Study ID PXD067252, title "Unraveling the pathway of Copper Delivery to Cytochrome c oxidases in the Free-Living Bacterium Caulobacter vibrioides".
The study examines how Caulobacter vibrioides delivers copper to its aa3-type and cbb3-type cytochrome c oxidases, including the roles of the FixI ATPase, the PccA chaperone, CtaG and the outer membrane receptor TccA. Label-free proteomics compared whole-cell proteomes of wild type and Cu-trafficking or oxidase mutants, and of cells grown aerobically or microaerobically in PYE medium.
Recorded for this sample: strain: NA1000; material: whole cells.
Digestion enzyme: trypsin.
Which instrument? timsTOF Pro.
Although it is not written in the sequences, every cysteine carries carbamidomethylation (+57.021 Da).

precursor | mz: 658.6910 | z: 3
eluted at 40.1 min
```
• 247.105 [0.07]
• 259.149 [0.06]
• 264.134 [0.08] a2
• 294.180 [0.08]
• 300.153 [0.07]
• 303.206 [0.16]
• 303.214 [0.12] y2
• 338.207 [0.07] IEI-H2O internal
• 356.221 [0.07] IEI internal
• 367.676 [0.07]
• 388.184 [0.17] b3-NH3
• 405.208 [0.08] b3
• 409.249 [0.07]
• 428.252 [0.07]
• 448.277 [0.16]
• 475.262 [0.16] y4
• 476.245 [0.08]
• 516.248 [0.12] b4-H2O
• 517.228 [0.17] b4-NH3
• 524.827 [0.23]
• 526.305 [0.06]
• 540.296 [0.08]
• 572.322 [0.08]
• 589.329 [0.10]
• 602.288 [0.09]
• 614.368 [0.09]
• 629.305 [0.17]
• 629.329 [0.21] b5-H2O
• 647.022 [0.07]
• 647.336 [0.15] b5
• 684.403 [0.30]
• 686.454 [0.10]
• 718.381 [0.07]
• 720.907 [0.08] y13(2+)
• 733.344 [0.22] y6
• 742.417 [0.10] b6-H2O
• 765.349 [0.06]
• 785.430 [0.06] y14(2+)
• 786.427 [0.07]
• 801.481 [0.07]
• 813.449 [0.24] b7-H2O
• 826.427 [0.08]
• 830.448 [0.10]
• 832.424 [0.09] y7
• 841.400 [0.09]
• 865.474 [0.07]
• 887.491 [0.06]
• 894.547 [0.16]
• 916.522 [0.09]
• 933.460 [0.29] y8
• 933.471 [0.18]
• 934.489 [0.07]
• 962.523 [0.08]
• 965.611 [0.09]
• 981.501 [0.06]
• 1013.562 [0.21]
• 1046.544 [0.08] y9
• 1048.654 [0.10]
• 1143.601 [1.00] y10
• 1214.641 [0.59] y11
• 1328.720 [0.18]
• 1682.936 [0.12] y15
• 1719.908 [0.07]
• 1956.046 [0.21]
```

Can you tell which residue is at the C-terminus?
Arginine, R.

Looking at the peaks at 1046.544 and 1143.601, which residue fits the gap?
Difference 97.057, in line with proline (P) (residue mass 97.053).

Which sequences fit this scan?
QYIEILAPITVEEGDKR
ID confidence: near certain

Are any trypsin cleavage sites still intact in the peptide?
n = 1; after K16.

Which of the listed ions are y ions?
y2, y4, y6, y7, y8, y9, y10, y11, y13, y14 and y15.